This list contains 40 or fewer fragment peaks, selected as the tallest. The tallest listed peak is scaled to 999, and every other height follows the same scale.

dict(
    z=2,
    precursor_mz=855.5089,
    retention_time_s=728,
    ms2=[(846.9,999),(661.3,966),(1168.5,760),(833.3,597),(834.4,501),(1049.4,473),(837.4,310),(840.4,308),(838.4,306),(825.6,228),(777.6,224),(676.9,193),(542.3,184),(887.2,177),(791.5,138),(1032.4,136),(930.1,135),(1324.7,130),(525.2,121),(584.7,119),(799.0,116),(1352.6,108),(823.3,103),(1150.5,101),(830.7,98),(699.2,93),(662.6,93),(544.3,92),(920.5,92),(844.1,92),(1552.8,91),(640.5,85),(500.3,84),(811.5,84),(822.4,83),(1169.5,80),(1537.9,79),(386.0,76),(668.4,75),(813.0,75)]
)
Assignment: (tmt)-RRPPSPEPSTK(tmt) (prob. 0.95)
Elemental formula: C69[13C]8H130N20[15N]2O21 | Monoisotopic mass: 1708.9990 Da | Precursor error: +2.5 ppm | Intensity explained: 51% | Protein: Spectrin beta chain, non-erythrocytic 1 (SPTBN1, Q01082) | Position in protein: 2098-2108 | Species: Homo sapiens | Residues whose order the peaks leave open: P3-S5, P8-K11
Fragment ions: b1 at 386.0, b2-NH3 at 525.2, b2 at 542.3, y9(2+) at 584.7, y4 at 661.3, b5 at 823.3, prec-H2O(2+) at 846.9, y6 at 887.2, b6 at 920.5, b7-NH3 at 1032.4, b7 at 1049.4, y9-H2O at 1150.5, y9 at 1168.5, y9+i at 1169.5, y10 at 1324.7

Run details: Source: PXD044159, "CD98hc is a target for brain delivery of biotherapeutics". The origin of the sample is Homo sapiens. The protease used was trypsin. Instrument used: Orbitrap Fusion. Fragmentation used: CID. Expect fragment mass errors of up to 0.5 m/z.